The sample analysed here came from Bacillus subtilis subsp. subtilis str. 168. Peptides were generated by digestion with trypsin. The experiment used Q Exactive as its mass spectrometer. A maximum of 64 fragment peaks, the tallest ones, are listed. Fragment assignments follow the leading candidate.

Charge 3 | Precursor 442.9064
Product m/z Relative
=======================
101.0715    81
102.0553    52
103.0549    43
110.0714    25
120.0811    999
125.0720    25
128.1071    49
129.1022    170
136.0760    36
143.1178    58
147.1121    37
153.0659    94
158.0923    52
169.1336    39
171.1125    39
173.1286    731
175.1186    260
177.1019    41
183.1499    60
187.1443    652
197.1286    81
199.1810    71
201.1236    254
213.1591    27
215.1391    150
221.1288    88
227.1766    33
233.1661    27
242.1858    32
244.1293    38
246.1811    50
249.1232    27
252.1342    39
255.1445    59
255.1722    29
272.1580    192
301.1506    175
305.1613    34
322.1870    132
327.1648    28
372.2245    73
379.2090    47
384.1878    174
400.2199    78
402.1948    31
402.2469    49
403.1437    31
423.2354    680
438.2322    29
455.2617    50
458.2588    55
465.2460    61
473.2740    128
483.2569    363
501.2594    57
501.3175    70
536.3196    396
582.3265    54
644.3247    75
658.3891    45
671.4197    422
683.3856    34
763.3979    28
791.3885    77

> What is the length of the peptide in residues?
11 residues in total.

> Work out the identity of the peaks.
175.12 = y1; 322.19 = y2; 423.24 = y3; 536.32 = y4; 683.39 = y5; 242.19 = b2; 458.26 = b4; 644.32 = b6; 791.39 = b7; 158.09 = y1-17; 305.16 = y2-17; 763.40 = a7; 403.14 = internal TDEG; 102.06 = imm(E); 120.08 = imm(F)

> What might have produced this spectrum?
KLTDEGFITFR (99%)